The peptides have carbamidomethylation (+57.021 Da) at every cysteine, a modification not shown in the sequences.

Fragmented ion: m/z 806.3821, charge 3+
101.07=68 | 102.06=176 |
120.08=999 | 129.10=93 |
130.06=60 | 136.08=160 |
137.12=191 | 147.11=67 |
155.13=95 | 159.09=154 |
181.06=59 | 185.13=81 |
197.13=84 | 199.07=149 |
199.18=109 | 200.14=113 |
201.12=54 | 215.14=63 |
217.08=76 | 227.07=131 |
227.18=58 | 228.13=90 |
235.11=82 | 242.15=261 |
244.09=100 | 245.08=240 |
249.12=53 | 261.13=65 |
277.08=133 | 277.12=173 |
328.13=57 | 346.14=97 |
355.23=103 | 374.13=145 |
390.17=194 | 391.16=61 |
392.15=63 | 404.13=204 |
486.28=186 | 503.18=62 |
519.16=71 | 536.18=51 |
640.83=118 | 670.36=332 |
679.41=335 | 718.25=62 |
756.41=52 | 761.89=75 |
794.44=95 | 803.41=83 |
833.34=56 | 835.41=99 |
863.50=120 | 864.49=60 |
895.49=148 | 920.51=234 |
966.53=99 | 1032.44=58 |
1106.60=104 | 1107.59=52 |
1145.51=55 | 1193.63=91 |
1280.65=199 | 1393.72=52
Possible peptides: {"EDFENIM(+15.99)EISSWGGK(+8.01)PSPFSK(+8.01)": "99%"}
Molecular formula: C95[13C]12H157N21[15N]4O36S | Mass error: +0.7 ppm | Share of listed intensity explained: 62% | Species: Homo sapiens | Precursor neutral mass: 2416.124 Da | Order taken from the database: E1-D2, E4-I6, E8-I9, G14-K15, P16-S17, P18-S20
Fragment annotation:
101.07=68 = ? | 102.06=176 = a1 |
120.08=999 = immonium F | 129.10=93 = ? |
130.06=60 = ? | 136.08=160 = ? |
137.12=191 = y1-H2O | 147.11=67 = ? |
155.13=95 = y1 | 159.09=154 = immonium W |
181.06=59 = ? | 185.13=81 = ? |
197.13=84 = ? | 199.07=149 = ? |
199.18=109 = ? | 200.14=113 = int. NI-CO |
201.12=54 = int. IS | 215.14=63 = ? |
217.08=76 = a2 | 227.07=131 = b2-H2O |
227.18=58 = ? | 228.13=90 = int. NI |
235.11=82 = int. FS | 242.15=261 = ? |
244.09=100 = int. EN | 245.08=240 = b2 |
249.12=53 = int. FE-CO | 261.13=65 = int. IM(+15.99) |
277.08=133 = int. M(+15.99)E | 277.12=173 = int. FE |
328.13=57 = ? | 346.14=97 = ? |
355.23=103 = ? | 374.13=145 = b3-H2O |
390.17=194 = int. IM(+15.99)E | 391.16=61 = int. FEN |
392.15=63 = b3 | 404.13=204 = ? |
486.28=186 = y4 | 503.18=62 = b4-H2O |
519.16=71 = ? | 536.18=51 = ? |
640.83=118 = y12++ | 670.36=332 = y6 |
679.41=335 = ? | 718.25=62 = ? |
756.41=52 = ? | 761.89=75 = y14++ |
794.44=95 = ? | 803.41=83 = ? |
833.34=56 = ? | 835.41=99 = y15++ |
863.50=120 = y8 | 864.49=60 = ? |
895.49=148 = ? | 920.51=234 = y9 |
966.53=99 = ? | 1032.44=58 = ? |
1106.60=104 = y10 | 1107.59=52 = ? |
1145.51=55 = ? | 1193.63=91 = y11 |
1280.65=199 = y12 | 1393.72=52 = ?

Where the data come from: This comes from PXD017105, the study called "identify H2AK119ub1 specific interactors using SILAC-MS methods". The sample analysed here came from Homo sapiens. Sample conditions: strain: HEK293T; material: nuclear extract pull-down; extract: mononucleosome pull-down, in-gel digest; bait: H2AK119ub1 mononucleosome and unmodified H2A mononucleosome mixed. The digest was prepared with trypsin. Fragmentation: HCD; instrument: Q Exactive.